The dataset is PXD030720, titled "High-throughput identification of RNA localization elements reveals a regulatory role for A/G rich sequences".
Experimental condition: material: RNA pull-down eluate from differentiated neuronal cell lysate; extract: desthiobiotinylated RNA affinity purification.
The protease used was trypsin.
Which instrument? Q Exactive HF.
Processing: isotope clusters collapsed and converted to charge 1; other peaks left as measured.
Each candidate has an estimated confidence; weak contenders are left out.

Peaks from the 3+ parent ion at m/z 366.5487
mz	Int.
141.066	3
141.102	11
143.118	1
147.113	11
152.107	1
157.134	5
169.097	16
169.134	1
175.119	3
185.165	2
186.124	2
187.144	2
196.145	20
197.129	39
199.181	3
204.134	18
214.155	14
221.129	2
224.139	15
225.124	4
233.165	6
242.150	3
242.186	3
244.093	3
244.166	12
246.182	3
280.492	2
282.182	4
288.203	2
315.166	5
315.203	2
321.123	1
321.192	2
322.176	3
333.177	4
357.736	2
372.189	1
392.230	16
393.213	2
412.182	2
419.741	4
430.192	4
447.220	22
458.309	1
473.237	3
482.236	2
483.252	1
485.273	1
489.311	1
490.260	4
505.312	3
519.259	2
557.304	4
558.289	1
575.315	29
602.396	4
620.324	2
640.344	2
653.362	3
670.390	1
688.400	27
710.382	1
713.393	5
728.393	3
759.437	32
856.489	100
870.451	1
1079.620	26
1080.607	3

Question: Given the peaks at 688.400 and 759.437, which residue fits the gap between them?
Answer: The difference is 71.037, which corresponds to alanine (A), residue mass 71.037.

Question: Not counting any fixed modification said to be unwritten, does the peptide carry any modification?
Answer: Modifications to report: none.

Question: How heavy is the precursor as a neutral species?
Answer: By the relation M = (m/z − 1.00728) × 3, M is 1096.624 Da.

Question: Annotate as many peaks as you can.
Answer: internal-PA-CO (141.102), y1 (147.113), internal-PA (169.097), y2-H2O (186.124), y2 (204.134), a2 (214.155), b2-H2O (224.139), b2-NH3 (225.124), b2 (242.150), internal-IK (242.186), internal-NE (244.093), internal-LPA (282.182), y3-H2O (315.166), b3-H2O (321.192), b3-NH3 (322.176), y3 (333.177), internal-KNE (372.189), b4-H2O (392.230), b4-NH3 (393.213), y8-H2O 2+ (419.741), y4-NH3 (430.192), y4 (447.220), internal-IKNE (485.273), b5-H2O (505.312), y5-H2O (557.304), y5-NH3 (558.289), y5 (575.315), internal-PAIKNE (653.362), y6-H2O (670.390), y6 (688.400), y7 (759.437), y8 (856.489)

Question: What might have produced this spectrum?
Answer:
#1 QLPAIKNEGK: 0.99

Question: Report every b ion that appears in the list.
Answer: b2.

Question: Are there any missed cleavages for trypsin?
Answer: 1 skipped, after K6.